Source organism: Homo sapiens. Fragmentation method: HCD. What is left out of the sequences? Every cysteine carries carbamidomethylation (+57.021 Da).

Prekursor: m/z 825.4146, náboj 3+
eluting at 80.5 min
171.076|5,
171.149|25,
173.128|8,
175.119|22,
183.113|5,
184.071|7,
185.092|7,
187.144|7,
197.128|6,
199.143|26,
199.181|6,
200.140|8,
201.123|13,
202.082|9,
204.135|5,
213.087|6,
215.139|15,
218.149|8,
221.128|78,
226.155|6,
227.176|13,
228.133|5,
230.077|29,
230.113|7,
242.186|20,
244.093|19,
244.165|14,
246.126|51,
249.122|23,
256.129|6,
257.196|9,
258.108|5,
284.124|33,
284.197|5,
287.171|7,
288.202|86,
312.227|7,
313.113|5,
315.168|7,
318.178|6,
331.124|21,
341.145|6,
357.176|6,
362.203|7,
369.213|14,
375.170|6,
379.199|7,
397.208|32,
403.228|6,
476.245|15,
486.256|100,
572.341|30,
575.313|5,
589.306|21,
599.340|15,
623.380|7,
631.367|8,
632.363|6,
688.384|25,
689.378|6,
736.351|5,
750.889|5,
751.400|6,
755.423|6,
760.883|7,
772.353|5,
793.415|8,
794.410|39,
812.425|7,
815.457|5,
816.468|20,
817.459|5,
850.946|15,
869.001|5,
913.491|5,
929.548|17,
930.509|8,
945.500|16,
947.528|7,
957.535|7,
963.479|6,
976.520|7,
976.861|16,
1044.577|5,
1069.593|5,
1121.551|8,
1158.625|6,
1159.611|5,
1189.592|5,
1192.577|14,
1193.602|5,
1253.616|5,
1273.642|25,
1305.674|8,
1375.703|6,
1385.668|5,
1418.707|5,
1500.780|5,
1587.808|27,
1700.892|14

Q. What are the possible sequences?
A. NDTSDQIISGGIDNDIKVWDLR, probability 0.90

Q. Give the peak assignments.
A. 175.119 (y_1) | 202.082 (a_2) | 228.133 (int GGI) | 230.077 (b_2) | 288.202 (y_2) | 313.113 (b_3-H2O) | 315.168 (int ISGG) | 331.124 (b_3) | 357.176 (int DQI) | 403.228 (y_3) | 589.306 (y_4) | 688.384 (y_5) | 750.889 (y_13++) | 794.410 (y_14++) | 816.468 (y_6) | 850.946 (y_15++) | 929.548 (y_7) | 1044.577 (y_8) | 1158.625 (y_9) | 1273.642 (y_10) | 1500.780 (y_13) | 1587.808 (y_14) | 1700.892 (y_15)

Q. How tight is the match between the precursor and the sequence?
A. Theoretical m/z 825.4101; mass error +5.4 ppm.

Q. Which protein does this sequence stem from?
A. U5 small nuclear ribonucleoprotein 40 kDa protein (SNRNP40, Q96DI7), residues 202 to 223.